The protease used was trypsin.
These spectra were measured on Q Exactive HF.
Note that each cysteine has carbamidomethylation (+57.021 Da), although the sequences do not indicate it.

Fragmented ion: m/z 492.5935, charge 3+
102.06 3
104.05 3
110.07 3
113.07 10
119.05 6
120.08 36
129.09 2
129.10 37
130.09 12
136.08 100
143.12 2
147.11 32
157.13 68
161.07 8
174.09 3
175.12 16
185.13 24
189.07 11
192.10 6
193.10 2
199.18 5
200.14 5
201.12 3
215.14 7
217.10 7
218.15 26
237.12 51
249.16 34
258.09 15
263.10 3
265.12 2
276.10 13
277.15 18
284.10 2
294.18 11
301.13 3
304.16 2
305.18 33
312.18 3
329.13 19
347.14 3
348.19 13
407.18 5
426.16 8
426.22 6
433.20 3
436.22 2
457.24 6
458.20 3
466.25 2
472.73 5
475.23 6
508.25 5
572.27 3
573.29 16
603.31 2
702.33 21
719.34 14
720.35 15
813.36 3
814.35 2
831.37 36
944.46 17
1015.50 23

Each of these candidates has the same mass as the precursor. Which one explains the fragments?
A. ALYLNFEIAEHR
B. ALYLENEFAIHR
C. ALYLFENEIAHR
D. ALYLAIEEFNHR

Final answer: D, ALYLAIEEFNHR. Matched b and y ions per candidate: 6 for A, 6 for B, 6 for C and 12 for D.

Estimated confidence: 99%
Identified fragments:
ion	m/z
y1+ +R	175.12
y2+ +H	312.18
y3+ +N	426.22
y4+ +F	573.29
y5+ +E	702.33
y6+ +E	831.37
y7+ +I	944.46
y7++	472.73
y8+ +A	1015.50
y8++	508.25
b2+ +AL	185.13
b3+ +Y	348.19
y6-H2O+	813.36
y6-NH3+	814.35
y6-H2O++	407.18
a2+	157.13
int LY-CO	249.16
int LY	277.15
imm(E)	102.06
imm(H)	110.07
imm(F)	120.08
imm(Y)	136.08